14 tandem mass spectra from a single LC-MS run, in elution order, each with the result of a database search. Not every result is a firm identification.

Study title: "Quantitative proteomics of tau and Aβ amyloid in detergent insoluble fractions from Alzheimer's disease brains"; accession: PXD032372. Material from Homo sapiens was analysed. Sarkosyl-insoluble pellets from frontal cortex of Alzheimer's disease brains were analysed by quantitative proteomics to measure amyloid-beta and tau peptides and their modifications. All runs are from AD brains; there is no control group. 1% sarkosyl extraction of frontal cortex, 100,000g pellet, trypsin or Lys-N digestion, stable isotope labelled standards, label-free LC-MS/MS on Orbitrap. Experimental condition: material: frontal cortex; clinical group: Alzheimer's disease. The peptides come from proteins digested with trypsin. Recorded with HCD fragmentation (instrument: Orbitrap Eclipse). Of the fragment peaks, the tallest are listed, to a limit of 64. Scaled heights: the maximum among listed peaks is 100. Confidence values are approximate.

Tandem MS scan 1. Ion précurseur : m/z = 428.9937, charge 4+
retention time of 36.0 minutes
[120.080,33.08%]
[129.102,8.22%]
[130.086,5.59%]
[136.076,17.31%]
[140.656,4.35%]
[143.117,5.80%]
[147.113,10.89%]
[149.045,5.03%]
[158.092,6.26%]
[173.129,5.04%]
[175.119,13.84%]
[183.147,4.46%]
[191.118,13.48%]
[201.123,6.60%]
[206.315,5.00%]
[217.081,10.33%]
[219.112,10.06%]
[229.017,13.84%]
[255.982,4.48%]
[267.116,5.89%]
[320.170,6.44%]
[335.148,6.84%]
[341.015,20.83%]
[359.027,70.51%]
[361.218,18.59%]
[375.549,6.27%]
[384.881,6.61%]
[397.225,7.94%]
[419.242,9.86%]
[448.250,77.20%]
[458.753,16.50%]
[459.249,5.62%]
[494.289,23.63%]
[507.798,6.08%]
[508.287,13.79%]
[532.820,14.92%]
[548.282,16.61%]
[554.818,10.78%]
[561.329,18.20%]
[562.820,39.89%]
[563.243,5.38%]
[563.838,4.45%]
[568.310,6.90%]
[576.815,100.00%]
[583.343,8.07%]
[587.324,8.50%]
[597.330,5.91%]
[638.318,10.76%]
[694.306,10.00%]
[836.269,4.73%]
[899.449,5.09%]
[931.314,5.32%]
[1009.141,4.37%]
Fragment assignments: 175.119 y1 +R, 361.218 y3 +SV, 448.250 y4 +S, 561.329 y5 +I, 532.820 y9++, 583.343 y10++ +T, 320.170 b2 +RY, 419.242 b3 +V, 548.282 b4 +E, 458.753 b7++ +TPR[Methyl], 508.287 b8++ +V, 576.815 b9++ +H, 384.881 b9+++, 158.092 y1-NH3, 173.129 int. IS-CO, 201.123 int. IS, 136.076 Imm-Y
Assignment: RYVETPR[Methyl]VHISSVR (85%)

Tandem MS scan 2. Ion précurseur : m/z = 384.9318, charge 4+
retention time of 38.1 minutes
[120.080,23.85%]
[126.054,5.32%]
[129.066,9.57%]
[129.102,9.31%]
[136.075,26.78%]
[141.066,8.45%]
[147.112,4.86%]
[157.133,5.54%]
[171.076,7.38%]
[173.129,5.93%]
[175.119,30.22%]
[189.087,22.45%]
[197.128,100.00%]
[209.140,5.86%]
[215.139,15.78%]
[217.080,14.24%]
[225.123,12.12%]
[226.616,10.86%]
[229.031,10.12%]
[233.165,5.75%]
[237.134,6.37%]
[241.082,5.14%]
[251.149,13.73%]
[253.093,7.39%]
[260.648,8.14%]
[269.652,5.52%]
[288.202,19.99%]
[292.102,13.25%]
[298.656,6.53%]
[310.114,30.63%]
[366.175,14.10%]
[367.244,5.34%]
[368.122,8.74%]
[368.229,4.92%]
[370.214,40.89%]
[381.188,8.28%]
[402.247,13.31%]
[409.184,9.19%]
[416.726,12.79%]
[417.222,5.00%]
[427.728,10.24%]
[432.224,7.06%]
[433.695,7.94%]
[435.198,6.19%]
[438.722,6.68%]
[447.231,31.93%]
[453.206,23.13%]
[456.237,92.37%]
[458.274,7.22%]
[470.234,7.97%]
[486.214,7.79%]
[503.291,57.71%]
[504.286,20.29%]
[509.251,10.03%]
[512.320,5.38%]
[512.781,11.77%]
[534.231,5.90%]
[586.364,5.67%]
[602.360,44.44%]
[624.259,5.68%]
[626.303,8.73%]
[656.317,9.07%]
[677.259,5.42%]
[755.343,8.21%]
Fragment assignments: 432.224 y3 +HYL, 626.303 y5 +GH, 755.343 y6 +E, 486.214 y8++ +SE, 251.149 b2 +LH, 366.175 b3 +D, 453.206 b4 +S, 433.695 y7-H2O++, 435.198 b4-H2O, 136.075 Imm-Y
Assignment: LHDSISEEGHHYL (90%)
Cleavage: one end was not made by the enzyme

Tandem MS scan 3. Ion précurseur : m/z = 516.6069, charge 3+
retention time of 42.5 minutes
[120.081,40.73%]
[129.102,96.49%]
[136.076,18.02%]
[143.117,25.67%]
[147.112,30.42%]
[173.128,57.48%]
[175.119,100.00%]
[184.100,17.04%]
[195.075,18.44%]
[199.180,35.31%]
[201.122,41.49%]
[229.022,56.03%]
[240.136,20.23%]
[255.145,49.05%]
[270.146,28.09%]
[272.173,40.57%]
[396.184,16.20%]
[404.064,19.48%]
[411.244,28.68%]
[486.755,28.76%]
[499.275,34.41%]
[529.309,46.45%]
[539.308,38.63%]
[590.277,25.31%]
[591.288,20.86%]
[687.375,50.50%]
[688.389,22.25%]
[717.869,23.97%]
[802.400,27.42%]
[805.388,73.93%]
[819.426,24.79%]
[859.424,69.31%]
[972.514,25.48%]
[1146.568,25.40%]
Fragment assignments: 147.112 y1 +K, 529.309 y4 +PER, 687.375 y6 +SA, 802.400 y7 +D, 859.424 y8 +G, 972.514 y9 +L, 486.755 y9++, 1146.568 y11 +SS, 201.122 b2 +LS, 688.389 b7, 129.102 y1-H2O, 270.146 b3-H2O, 173.128 a2
Assignment: LSSLSSLGDSAPERK at M+1 (99%)

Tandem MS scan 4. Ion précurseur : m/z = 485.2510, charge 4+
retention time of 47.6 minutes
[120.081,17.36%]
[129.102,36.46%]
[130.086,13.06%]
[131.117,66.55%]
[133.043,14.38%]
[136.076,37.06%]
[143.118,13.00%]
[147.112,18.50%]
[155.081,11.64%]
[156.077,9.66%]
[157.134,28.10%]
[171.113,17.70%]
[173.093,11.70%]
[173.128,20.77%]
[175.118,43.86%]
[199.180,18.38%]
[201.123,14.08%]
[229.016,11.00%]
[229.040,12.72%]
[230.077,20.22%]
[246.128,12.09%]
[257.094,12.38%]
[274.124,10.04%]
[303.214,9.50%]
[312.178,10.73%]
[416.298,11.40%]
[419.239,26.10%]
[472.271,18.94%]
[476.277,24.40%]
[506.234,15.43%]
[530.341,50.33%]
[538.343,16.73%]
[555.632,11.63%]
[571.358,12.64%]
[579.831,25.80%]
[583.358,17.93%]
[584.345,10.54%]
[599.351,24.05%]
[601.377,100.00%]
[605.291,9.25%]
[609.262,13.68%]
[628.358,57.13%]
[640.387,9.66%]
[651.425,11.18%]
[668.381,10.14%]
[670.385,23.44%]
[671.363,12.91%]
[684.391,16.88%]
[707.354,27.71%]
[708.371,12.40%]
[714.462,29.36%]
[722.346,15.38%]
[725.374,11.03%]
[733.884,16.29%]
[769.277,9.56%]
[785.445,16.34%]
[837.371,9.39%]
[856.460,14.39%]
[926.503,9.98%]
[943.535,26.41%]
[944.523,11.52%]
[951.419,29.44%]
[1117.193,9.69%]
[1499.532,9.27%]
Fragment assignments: 175.118 y1 +R, 303.214 y2 +K, 416.298 y3 +I, 530.341 y4 +N, 601.377 y5 +A, 714.462 y6 +L, 943.535 y8 +NN[Deamidated], 472.271 y8++, 733.884 y13++, 555.632 y15+++ +PT, 274.124 b2 +LC[Carbamidomethyl], 584.345 y5-NH3, 926.503 y8-NH3, 725.374 y13-NH3++, 246.128 a2, 609.262 int. PTHADS, 133.043 Imm-C(cam)
Assignment: LC[Carbamidomethyl]PTHADSLNN[Deamidated]LANIKR (50%); alternatively LC[Carbamidomethyl]PTHADSLN[Deamidated]NLANIKR (50%)
The peaks do not settle the modification site.

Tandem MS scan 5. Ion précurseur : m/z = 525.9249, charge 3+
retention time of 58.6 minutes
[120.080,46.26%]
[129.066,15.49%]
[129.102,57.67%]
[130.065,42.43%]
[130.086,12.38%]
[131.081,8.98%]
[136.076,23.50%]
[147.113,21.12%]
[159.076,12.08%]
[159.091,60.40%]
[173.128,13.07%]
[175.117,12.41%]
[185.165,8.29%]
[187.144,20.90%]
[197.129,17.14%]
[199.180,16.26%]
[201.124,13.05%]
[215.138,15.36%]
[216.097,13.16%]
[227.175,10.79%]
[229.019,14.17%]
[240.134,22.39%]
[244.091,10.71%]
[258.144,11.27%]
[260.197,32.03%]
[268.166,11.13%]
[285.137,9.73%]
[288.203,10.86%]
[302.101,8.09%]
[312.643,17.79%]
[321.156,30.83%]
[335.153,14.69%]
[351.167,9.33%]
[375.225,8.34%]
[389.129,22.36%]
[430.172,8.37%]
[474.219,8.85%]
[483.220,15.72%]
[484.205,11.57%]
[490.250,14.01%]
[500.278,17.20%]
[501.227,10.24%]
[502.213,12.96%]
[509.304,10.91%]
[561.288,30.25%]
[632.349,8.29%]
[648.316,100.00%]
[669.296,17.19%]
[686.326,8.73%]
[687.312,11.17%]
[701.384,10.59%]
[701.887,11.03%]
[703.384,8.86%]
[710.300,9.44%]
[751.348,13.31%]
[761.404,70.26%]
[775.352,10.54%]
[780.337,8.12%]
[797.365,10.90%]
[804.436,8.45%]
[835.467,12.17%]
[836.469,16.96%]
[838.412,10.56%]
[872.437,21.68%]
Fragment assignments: 147.113 y1 +K, 260.197 y2 +L, 375.225 y3 +D, 490.250 y4 +D, 561.288 y5 +A, 648.316 y6 +S, 761.404 y7 +L, 258.144 b2 +EK, 501.227 b4 +N[Deamidated]Q, 687.312 b5 +W, 129.102 y1-H2O, 130.086 y1-NH3, 872.437 y8-NH3, 240.134 b2-H2O, 483.220 b4-H2O, 484.205 b4-NH3, 669.296 b5-H2O, 335.153 b5-H2O++, 797.365 b6-H2O, 131.081 int. SA-CO, 159.076 int. SA, 173.128 int. LS-CO, 201.124 int. LS, 216.097 int. N[Deamidated]Q-CO, 244.091 int. N[Deamidated]Q, 302.101 int. ADD, 389.129 int. SADD, 430.172 int. N[Deamidated]QW, 159.091 Imm-W
Assignment: EKN[Deamidated]QWQLSADDLK (70%); alternatively EKNQ[Deamidated]WQLSADDLK (25%)
The peaks do not settle the modification site.

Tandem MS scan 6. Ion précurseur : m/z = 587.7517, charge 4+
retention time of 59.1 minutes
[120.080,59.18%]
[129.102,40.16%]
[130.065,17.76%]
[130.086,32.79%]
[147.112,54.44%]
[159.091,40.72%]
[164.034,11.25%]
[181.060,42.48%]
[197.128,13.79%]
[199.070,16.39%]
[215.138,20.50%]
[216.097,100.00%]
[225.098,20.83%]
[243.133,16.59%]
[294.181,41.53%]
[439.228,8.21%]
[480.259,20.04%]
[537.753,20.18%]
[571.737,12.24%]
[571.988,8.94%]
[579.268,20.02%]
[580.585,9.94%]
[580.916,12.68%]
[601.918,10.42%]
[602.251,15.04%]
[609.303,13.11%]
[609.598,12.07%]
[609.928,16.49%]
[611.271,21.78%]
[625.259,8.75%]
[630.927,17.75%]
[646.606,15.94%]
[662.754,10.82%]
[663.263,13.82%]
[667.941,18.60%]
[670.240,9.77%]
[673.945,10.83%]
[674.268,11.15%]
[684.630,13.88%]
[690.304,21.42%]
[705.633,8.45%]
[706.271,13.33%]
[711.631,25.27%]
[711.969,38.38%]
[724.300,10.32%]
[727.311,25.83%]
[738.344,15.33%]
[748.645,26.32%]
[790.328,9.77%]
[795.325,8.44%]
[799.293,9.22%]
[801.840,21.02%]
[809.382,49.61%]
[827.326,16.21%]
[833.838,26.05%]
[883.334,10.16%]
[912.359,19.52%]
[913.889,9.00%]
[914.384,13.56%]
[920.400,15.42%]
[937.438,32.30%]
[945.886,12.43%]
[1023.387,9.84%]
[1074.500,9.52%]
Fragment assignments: 147.112 y1 +K, 294.181 y2 +F, 480.259 y3 +W, 609.303 y4 +E, 738.344 y5 +E, 809.382 y6 +A, 937.438 y7 +Q, 1074.500 y8 +H, 537.753 y8++, 611.271 y9++ +M[Oxidation], 790.328 y12++ +DQN[Deamidated], 833.838 y13++ +S, 601.918 y14+++ +H, 945.886 y15++ +S, 630.927 y15+++, 673.945 y16+++ +E, 711.631 y17+++ +L, 216.097 b2 +SQ, 129.102 y1-H2O, 130.086 y1-NH3, 579.268 y9-CH4SO++, 724.300 y11-NH3++, 801.840 y13-CH4SO++, 913.889 y15-CH4SO++, 199.070 b2-NH3, 215.138 int. LE-CO, 225.098 int. SH, 243.133 int. LE, 120.080 Imm-F, 159.091 Imm-W, 602.251 y14+++ iso1, 711.969 y17+++ iso1, 914.384 y15-CH4SO++ iso1
Assignment: SQLESHSDQN[Deamidated]M[Oxidation]HQAEEWFK (85%); alternatively SQLESHSDQ[Deamidated]NM[Oxidation]HQAEEWFK (15%)
The peaks do not settle the modification site.

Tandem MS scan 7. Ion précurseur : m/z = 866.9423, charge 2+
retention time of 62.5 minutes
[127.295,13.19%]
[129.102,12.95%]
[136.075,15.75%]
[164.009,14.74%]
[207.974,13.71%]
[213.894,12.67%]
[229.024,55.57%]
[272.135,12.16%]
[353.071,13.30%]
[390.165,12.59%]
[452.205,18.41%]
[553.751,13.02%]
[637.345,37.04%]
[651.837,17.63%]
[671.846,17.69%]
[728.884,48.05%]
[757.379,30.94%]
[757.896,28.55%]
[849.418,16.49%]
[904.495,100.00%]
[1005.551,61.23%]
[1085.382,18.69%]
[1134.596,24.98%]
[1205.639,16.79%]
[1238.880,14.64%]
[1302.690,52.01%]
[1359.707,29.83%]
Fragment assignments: 637.345 y7, 904.495 y10 +PAV, 1005.551 y11 +T, 1134.596 y12 +E, 1205.639 y13 +A, 1302.690 y14 +P, 651.837 y14++, 1359.707 y15 +G, 728.884 y16++ +P, 671.846 y15-NH3++
Assignment: AFGPGPAETPAVGPGPGPR at M+1 (99%)

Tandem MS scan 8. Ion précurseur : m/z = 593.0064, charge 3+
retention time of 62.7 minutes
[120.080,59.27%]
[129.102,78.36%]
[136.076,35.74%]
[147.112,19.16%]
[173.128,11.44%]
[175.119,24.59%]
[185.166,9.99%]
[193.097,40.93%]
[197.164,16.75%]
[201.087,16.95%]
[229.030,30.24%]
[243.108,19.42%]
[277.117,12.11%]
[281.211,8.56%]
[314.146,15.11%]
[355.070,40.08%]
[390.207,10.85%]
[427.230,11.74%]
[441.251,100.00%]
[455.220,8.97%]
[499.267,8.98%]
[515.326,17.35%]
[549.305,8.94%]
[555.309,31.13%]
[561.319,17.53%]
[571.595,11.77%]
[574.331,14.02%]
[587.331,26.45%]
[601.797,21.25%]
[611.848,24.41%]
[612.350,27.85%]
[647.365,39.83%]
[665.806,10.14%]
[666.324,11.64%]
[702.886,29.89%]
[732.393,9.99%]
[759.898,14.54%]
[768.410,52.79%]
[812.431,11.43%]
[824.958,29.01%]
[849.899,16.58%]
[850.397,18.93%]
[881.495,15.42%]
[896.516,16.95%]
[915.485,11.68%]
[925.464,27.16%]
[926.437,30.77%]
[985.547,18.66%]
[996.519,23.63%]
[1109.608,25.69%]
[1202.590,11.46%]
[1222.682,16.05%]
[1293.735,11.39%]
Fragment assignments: 175.119 y1 +R, 390.207 y4 +GSA, 574.331 y6 +AL, 768.410 y7 +H[Carbamidomethyl], 881.495 y8 +L, 441.251 y8++, 996.519 y9 +D, 1109.608 y10 +L, 555.309 y10++, 1222.682 y11 +L, 611.848 y11++, 1293.735 y12 +A, 647.365 y12++, 824.958 y15++ +LNQ, 896.516 b8, 702.886 y13-NH3++, 759.898 y14-NH3++, 587.331 precursor-NH3+++, 243.108 int. NQ, 314.146 int. NQA, 427.230 int. LNQA, 612.350 y11++ iso1
Assignment: KLNQALLDLH[Carbamidomethyl]ALGSAR (75%)

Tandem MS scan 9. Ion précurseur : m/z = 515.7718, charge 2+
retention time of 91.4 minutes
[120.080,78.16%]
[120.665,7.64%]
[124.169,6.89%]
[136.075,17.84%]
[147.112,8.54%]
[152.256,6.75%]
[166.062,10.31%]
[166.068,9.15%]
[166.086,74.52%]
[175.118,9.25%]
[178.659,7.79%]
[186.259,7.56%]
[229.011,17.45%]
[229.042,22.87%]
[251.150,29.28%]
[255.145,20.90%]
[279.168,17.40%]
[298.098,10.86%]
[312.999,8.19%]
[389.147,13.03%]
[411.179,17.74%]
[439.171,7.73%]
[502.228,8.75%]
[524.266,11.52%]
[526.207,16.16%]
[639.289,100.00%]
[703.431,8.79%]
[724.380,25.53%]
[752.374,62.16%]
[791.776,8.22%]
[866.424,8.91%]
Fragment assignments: 166.086 y1 +F, 279.168 y2 +L, 251.150 b2 +IH, 411.179 b3 +C[Carbamidomethyl], 524.266 b4 +L, 639.289 b5 +D, 752.374 b6 +I, 724.380 a6, 298.098 int. HC[Carbamidomethyl], 389.147 int. C[Carbamidomethyl]LD, 502.228 int. C[Carbamidomethyl]LDI, 526.207 int. HC[Carbamidomethyl]LD, 120.080 Imm-F
Assignment: IHC[Carbamidomethyl]LDILF (99%)
Cleavage: one end was not made by the enzyme

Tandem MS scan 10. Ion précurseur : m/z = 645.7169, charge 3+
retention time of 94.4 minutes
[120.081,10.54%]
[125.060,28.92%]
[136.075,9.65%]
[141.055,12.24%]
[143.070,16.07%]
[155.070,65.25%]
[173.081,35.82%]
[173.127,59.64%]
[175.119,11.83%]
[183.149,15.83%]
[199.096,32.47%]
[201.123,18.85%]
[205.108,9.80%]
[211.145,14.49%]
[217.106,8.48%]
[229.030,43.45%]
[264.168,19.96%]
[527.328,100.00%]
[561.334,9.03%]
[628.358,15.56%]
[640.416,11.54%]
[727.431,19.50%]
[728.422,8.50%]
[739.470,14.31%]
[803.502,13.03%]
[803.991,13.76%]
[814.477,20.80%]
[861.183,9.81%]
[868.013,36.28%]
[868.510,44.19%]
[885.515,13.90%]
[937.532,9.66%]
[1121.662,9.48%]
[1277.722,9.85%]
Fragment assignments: 175.119 y1 +R, 527.328 y5, 264.168 y5++, 640.416 y6 +L, 814.477 y8 +SS, 885.515 y9 +A, 739.470 y14++, 803.502 y15++ +Q, 868.013 y16++ +E, 201.123 b2 +SL, 937.532 b8, 1121.662 b10 +LA, 561.334 b10++, 1277.722 b12-H2O, 173.127 a2, 183.149 int. PL-CO, 211.145 int. PL, 868.510 y16++ iso1
Assignment: SLEQLRPLLASSLPLAAR (99%)
Cleavage: one end was not made by the enzyme

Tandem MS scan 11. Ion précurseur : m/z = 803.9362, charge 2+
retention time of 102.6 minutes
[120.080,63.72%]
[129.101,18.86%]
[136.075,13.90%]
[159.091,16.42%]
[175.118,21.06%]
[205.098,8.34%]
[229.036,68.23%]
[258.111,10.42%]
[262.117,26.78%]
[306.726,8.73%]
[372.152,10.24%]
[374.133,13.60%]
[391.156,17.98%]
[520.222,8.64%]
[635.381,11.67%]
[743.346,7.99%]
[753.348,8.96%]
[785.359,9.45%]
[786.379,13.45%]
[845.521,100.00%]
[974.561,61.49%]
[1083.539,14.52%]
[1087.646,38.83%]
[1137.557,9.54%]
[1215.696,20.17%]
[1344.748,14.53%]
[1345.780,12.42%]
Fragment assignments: 175.118 y1 +R, 635.381 y5, 845.521 y7 +PI, 974.561 y8 +E, 1087.646 y9 +I, 1215.696 y10 +Q, 1344.748 y11 +E, 262.117 b2 +FN, 391.156 b3 +E, 374.133 b3-NH3, 372.152 int. NEQ, 120.080 Imm-F, 136.075 Imm-Y
Assignment: FNEQIEPIYALLR at M+1 (90%)

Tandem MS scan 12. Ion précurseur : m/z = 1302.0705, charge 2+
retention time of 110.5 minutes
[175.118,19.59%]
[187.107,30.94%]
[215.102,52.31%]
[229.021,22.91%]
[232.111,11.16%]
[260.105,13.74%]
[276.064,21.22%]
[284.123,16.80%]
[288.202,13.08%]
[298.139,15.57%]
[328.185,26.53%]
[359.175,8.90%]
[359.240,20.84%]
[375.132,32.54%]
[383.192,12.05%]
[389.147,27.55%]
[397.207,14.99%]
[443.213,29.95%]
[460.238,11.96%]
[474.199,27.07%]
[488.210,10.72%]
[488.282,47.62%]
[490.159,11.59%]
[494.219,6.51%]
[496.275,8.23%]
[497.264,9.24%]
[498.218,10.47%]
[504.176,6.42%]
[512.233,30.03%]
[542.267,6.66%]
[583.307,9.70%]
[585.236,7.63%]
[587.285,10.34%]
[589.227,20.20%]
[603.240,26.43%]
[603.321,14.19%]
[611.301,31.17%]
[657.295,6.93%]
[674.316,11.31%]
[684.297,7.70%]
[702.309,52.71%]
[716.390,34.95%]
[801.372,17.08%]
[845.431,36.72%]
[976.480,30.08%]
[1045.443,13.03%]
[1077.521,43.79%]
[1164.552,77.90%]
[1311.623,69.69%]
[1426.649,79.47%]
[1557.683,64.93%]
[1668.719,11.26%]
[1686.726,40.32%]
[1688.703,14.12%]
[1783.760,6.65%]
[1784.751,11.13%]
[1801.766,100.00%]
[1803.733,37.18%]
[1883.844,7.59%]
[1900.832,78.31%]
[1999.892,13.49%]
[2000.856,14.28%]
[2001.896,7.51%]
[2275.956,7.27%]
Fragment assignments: 175.118 y1 +R, 288.202 y2 +L, 359.240 y3 +A, 488.282 y4 +E, 716.390 y6 +LD, 845.431 y7 +E, 976.480 y8 +M, 1077.521 y9 +T, 1164.552 y10 +S, 1311.623 y11 +F, 1426.649 y12 +D, 1557.683 y13 +M, 1686.726 y14 +E, 1801.766 y15 +D, 1900.832 y16 +V, 1999.892 y17 +V, 215.102 b2 +DV, 328.185 b3 +L, 443.213 b4 +D, 603.240 b5 +C[Carbamidomethyl], 702.309 b6 +V, 801.372 b7 +V, 1045.443 b9 +DE, 1668.719 y14-H2O, 1783.760 y15-H2O, 1784.751 y15-NH3, 585.236 b5-H2O, 684.297 b6-H2O, 187.107 a2, 674.316 a6, 232.111 int. C[Carbamidomethyl]V-CO, 260.105 int. C[Carbamidomethyl]V, 276.064 int. DC[Carbamidomethyl], 359.175 int. C[Carbamidomethyl]VV, 375.132 int. DC[Carbamidomethyl]V, 389.147 int. LDC[Carbamidomethyl], 474.199 int. DC[Carbamidomethyl]VV
Assignment: DVLDC[Carbamidomethyl]VVDEMDFSTMELDEALR at M+1 (99%)

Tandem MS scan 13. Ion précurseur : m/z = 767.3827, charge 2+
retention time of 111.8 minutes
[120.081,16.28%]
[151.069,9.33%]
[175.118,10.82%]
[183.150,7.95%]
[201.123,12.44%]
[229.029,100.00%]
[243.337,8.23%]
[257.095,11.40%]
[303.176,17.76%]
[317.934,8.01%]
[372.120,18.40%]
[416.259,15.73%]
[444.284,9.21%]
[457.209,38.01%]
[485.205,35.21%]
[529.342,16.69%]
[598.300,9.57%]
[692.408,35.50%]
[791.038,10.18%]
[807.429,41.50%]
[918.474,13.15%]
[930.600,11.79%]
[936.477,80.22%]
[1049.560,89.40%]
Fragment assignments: 175.118 y1 +R, 303.176 y2 +Q, 416.259 y3 +I, 529.342 y4 +L, 692.408 y5 +Y, 807.429 y6 +D, 936.477 y7 +E, 1049.560 y8 +L, 257.095 b2 +C[Pyro-carbamidomethyl]L, 372.120 b3 +D, 485.205 b4 +I, 918.474 y7-H2O, 457.209 a4
Assignment: C[Pyro-carbamidomethyl]LDILEDYLIQR (75%)

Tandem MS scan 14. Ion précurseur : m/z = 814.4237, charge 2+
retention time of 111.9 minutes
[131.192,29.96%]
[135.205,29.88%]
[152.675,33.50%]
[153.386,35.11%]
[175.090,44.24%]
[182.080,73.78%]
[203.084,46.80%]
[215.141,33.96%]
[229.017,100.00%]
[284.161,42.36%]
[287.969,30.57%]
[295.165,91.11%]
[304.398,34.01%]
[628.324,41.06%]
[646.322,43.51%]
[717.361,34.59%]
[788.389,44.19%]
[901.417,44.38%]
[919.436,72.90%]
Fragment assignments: 182.080 y1 +Y, 295.165 y2 +L, 203.084 b2 +AM, 646.322 b7, 717.361 b8 +A, 788.389 b9 +A, 919.436 b10 +M, 901.417 b10-H2O, 175.090 a2, 215.141 int. TI
Assignment: AMTTGAIAAMLSTILY (90%)
Cleavage: one end was not made by the enzyme